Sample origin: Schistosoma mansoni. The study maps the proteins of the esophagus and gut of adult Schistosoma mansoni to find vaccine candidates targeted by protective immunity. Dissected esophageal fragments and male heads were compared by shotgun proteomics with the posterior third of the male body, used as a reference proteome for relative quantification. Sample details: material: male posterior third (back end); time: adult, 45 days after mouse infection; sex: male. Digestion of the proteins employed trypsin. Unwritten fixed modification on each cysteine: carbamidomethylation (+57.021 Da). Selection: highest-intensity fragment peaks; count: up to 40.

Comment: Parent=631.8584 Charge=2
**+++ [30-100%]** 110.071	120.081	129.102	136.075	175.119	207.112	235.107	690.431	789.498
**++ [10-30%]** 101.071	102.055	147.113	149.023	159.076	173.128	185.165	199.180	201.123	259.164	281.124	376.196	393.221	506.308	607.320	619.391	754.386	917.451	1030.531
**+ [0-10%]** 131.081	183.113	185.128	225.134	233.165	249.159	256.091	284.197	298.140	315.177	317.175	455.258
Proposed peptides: {"GTDSLVALLFAR": "very strong, 99%"}
Modified residues: none | Calculated monoisotopic mass: 1261.7030 Da | Precursor mass error: -0.6 ppm | Protein: Nicotinamide phosphoribosyltransferase (G4VE80) | Residues the ladder does not order: G1-T2, D3-L5, F10-A11
Peaks accounted for: 120.081 imm F; 131.081 a2; 159.076 b2; 173.128 internal SL-28; 175.119 y1; 183.113 internal SL-18; 185.128 internal AL; 201.123 internal SL; 256.091 b3-18; 284.197 internal LVA; 376.196 y3-17; 393.221 y3; 506.308 y4; 619.391 y5; 690.431 y6; 789.498 y7